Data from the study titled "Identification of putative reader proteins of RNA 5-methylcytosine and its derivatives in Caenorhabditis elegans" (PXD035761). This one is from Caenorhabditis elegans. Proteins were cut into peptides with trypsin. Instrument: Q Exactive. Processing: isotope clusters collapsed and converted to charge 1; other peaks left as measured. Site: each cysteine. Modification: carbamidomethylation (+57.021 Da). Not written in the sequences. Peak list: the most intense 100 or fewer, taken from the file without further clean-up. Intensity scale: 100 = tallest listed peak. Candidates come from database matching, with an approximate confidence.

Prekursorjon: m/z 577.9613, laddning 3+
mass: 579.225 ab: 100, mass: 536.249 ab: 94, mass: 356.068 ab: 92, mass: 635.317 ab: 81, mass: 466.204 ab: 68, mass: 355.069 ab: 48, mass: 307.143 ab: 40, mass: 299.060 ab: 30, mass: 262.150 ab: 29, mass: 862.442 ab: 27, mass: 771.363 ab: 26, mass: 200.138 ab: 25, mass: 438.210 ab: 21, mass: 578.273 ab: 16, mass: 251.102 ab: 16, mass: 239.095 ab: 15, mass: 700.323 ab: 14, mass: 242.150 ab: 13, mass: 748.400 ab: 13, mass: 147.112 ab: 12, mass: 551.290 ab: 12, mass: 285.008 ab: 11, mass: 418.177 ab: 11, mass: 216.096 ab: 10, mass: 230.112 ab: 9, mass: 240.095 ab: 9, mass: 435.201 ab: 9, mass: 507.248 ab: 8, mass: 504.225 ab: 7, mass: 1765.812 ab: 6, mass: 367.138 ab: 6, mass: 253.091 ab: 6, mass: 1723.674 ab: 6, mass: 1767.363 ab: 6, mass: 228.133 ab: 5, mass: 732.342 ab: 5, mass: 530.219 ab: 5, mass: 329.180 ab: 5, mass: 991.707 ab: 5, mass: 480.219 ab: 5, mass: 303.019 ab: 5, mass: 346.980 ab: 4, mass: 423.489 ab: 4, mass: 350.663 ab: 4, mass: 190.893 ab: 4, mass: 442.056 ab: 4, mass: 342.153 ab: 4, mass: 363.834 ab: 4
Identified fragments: 147.112 y1, 200.138 internal NL-CO, 216.096 internal QS, 228.133 internal NL, 230.112 internal TQ, 242.150 b2, 307.143 y2, 329.180 b3, 418.177 y3-NH3, 435.201 y3, 536.249 y4, 635.317 y5, 700.323 b6, 748.400 y6, 771.363 b7, 862.442 y7
Plausible peptides:
1. LQSQQDAVNLVTQCK - very high, 99%
Modified residues: only the fixed ones; Molecular formula: C71H122N22O26S; Theoretical neutral mass: 1730.8621 Da; Precursor mass error: -0.0 ppm; Cleavages seen: 11 of 14; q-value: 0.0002; Protein's organism: Caenorhabditis elegans; Precursor neutral mass: 1730.862 Da; Residues the ladder does not order: L1-Q2, Q4-D6